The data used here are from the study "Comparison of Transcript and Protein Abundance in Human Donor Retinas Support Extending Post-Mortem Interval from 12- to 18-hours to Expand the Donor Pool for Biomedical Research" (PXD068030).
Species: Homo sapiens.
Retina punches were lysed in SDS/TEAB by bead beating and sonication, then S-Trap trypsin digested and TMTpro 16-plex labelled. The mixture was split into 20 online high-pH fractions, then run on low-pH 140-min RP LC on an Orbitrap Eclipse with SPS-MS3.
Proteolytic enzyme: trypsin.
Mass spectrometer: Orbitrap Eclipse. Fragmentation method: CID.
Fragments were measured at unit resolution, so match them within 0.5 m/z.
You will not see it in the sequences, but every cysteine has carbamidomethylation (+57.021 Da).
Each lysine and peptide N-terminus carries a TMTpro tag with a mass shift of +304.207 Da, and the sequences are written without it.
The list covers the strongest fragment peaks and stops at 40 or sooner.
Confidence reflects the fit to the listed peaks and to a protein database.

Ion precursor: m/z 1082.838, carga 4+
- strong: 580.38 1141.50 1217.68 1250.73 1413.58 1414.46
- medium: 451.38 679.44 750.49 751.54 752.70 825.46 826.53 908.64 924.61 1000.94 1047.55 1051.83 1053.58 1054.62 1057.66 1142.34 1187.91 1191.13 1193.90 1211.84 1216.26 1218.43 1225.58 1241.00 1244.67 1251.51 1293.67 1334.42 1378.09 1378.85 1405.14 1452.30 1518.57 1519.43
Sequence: GLQGVGPGSNDETLLSAVASALHTSSAPITGQVSAAVEK
ID confidence: strong
Modifications: only the fixed ones; Elemental formula: C174[13C]14H313N47[15N]4O64; Calculated mass: 4327.3157 Da; Share of listed intensity explained: 43%; Bonds covered: 11 of 38; Source protein: Methyl-CpG-binding domain protein 2 (MBD2, Q9UBB5); Protein positions: 308-346; Precursor neutral mass: 4327.323 Da
Peak annotations: 451.38 -> y1 | 580.38 -> y2 | 679.44 -> y3 | 750.49 -> y4 | 751.54 -> y4 iso1 | 752.70 -> y12++ | 908.64 -> y6 | 1047.55 -> y29-H2O+++ or y29-NH3+++ | 1053.58 -> y29+++ | 1057.66 -> b9 | 1293.67 -> y10 or y24++ | 1334.42 -> b25++ | 1378.09 -> b26++ | 1413.58 -> b27++ | 1518.57 -> b29++